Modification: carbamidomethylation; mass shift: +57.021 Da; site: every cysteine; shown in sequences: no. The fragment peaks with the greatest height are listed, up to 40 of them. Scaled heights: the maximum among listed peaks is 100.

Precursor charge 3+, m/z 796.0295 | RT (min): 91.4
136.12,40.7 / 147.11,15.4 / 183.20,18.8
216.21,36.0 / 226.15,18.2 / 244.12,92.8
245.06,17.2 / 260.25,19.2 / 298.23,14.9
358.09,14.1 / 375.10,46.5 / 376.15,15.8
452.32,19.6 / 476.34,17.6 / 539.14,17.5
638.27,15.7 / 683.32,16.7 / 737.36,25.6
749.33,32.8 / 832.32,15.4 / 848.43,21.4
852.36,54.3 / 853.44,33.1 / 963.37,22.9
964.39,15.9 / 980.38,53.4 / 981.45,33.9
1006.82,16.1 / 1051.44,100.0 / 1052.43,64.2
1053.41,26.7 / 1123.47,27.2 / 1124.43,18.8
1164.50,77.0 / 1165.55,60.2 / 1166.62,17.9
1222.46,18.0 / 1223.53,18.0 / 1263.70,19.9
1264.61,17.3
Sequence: NEMPISCYQVLAQDCTSELK
Confidence: 0.99
Elemental formula: C99H160N26O36S3
Precursor error: +0.7 ppm
Intensity explained: 81%
Bond coverage: 12 of 19
Source protein: Vitellogenin 2 (vtg2, Q1MTC4)
Protein positions: 1383-1402
Precursor neutral mass: 2385.067 Da
Order not fixed by the main ion series: N1-E2, P4-C7, Y8-Q9, C15-T16, S17-E18
Explained peaks: 136.12 is Imm-Y | 147.11 is y1 | 216.21 is a2 | 226.15 is b2-H2O | 244.12 is b2 | 260.25 is y2 | 358.09 is b3-NH3 | 375.10 is b3 | 376.15 is b3 isotope | 476.34 is y4 | 737.36 is y6 | 832.32 is b7 | 852.36 is y7 | 853.44 is y7 isotope | 963.37 is y8-NH3 | 964.39 is y8-NH3 isotope | 980.38 is y8 | 981.45 is y8 isotope | 1006.82 is y17++ | 1051.44 is y9 | 1052.43 is y9 isotope | 1123.47 is b9 | 1124.43 is b9 isotope | 1164.50 is y10 | 1165.55 is y10 isotope | 1222.46 is b10 | 1263.70 is y11 | 1264.61 is y11 isotope

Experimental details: Sample origin: Danio rerio. The sample: material: extracellular vesicles. Peptides were produced with trypsin as the protease. Measured on LTQ Orbitrap (HCD). Low-resolution MS/MS; allow 0.5 m/z on fragment masses.